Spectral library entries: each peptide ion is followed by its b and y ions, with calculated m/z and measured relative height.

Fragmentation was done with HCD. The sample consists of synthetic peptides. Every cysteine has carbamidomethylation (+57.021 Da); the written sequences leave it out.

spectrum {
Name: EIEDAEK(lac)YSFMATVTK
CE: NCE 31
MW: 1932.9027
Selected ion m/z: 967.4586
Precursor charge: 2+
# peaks
m/z = 147.113; RelativeIntensity = 30; annotation = y1
m/z = 243.134; RelativeIntensity = 53; annotation = b2
m/z = 248.160; RelativeIntensity = 38; annotation = y2
m/z = 347.229; RelativeIntensity = 30; annotation = y3
m/z = 372.177; RelativeIntensity = 14; annotation = b3
m/z = 448.277; RelativeIntensity = 39; annotation = y4
m/z = 487.203; RelativeIntensity = 16; annotation = b4
m/z = 519.314; RelativeIntensity = 48; annotation = y5
m/z = 558.241; RelativeIntensity = 23; annotation = b5
m/z = 650.354; RelativeIntensity = 28; annotation = y6
m/z = 687.283; RelativeIntensity = 10; annotation = b6
m/z = 708.305; RelativeIntensity = 1; annotation = b11^2
m/z = 797.423; RelativeIntensity = 18; annotation = y7
m/z = 884.455; RelativeIntensity = 75; annotation = y8
m/z = 887.399; RelativeIntensity = 14; annotation = b7
m/z = 1047.518; RelativeIntensity = 100; annotation = y9
m/z = 1050.463; RelativeIntensity = 2; annotation = b8
m/z = 1247.634; RelativeIntensity = 45; annotation = y10
m/z = 1284.563; RelativeIntensity = 1; annotation = b10
m/z = 1376.677; RelativeIntensity = 26; annotation = y11
m/z = 1447.714; RelativeIntensity = 9; annotation = y12
m/z = 1562.741; RelativeIntensity = 14; annotation = y13
m/z = 1691.783; RelativeIntensity = 12; annotation = y14
}

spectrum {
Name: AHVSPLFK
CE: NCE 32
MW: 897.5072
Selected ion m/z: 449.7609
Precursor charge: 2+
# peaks
m/z = 147.113; RelativeIntensity = 47; annotation = y1
m/z = 209.103; RelativeIntensity = 100; annotation = b2
m/z = 246.632; RelativeIntensity = 1; annotation = b5^2
m/z = 294.181; RelativeIntensity = 30; annotation = y2
m/z = 296.179; RelativeIntensity = 2; annotation = y5^2
m/z = 303.174; RelativeIntensity = 9; annotation = b6^2
m/z = 308.172; RelativeIntensity = 31; annotation = b3
m/z = 395.204; RelativeIntensity = 12; annotation = b4
m/z = 407.265; RelativeIntensity = 6; annotation = y3
m/z = 414.242; RelativeIntensity = 27; annotation = y7^2
m/z = 492.257; RelativeIntensity = 4; annotation = b5
m/z = 504.318; RelativeIntensity = 20; annotation = y4
m/z = 591.350; RelativeIntensity = 30; annotation = y5
m/z = 605.341; RelativeIntensity = 14; annotation = b6
m/z = 690.419; RelativeIntensity = 52; annotation = y6
m/z = 752.409; RelativeIntensity = 5; annotation = b7
m/z = 827.477; RelativeIntensity = 2; annotation = y7
}

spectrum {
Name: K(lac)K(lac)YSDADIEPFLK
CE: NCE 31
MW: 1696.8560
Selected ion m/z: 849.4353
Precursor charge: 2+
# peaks
m/z = 147.113; RelativeIntensity = 22; annotation = y1
m/z = 260.197; RelativeIntensity = 16; annotation = y2
m/z = 401.239; RelativeIntensity = 79; annotation = b2
m/z = 407.265; RelativeIntensity = 7; annotation = y3
m/z = 504.318; RelativeIntensity = 100; annotation = y4
m/z = 524.271; RelativeIntensity = 4; annotation = y9^2
m/z = 533.259; RelativeIntensity = 8; annotation = b8^2
m/z = 564.303; RelativeIntensity = 21; annotation = b3
m/z = 633.361; RelativeIntensity = 25; annotation = y5
m/z = 646.306; RelativeIntensity = 1; annotation = b10^2
m/z = 651.335; RelativeIntensity = 7; annotation = b4
m/z = 746.445; RelativeIntensity = 10; annotation = y6
m/z = 766.362; RelativeIntensity = 1; annotation = b5
m/z = 776.383; RelativeIntensity = 6; annotation = b12^2
m/z = 837.399; RelativeIntensity = 3; annotation = b6
m/z = 932.509; RelativeIntensity = 15; annotation = y8
m/z = 952.426; RelativeIntensity = 10; annotation = b7
m/z = 1047.536; RelativeIntensity = 19; annotation = y9
m/z = 1065.510; RelativeIntensity = 4; annotation = b8
m/z = 1134.568; RelativeIntensity = 21; annotation = y10
m/z = 1194.552; RelativeIntensity = 3; annotation = b9
m/z = 1297.631; RelativeIntensity = 50; annotation = y11
m/z = 1497.747; RelativeIntensity = 9; annotation = y12
}